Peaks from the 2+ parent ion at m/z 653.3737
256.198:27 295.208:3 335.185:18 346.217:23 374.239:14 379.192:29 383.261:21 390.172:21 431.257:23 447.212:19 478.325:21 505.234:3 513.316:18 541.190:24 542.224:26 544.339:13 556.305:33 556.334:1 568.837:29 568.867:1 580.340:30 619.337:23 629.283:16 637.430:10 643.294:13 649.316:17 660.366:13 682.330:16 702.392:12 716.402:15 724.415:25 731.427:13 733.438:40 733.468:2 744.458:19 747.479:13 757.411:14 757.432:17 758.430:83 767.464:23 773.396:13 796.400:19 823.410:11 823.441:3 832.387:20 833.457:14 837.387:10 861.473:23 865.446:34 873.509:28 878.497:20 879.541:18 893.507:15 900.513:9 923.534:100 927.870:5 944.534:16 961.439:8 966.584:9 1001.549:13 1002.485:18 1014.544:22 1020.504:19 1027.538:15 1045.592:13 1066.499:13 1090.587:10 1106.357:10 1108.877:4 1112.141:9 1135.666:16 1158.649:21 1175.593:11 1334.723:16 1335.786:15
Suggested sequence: LFTAESLIGLKN
Match confidence: probable, 90%
PTMs: none | Monoisotopic mass: 1304.7340 Da | Mass error: -0.9 ppm | Explained intensity: 10% | Backbone bonds with an ion: 8 of 11 | Source protein: Coatomer subunit delta (Arcn1, Q5XJY5) | Protein positions: 337-348 | Observed mass: 1304.733 Da | Specificity: one end was not made by the enzyme | Stretches of unproven order: L1-T3, K11-N12
Assignments: y3 (374.239); y4 (431.257); y5 (544.339); b6 (649.316); y7 (744.458); y8 (873.509); y9 (944.534); b10 (1045.592)

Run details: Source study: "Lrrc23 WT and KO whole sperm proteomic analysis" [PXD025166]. The origin of the sample is Mus musculus. The study asks how loss of LRRC23, a protein needed to stabilise the sperm axoneme, changes the sperm proteome. Whole sperm from Lrrc23 wild-type and knockout mice were compared by label-free proteomics, one run per genotype. The proteins had been digested by trypsin. The instrument was timsTOF Pro.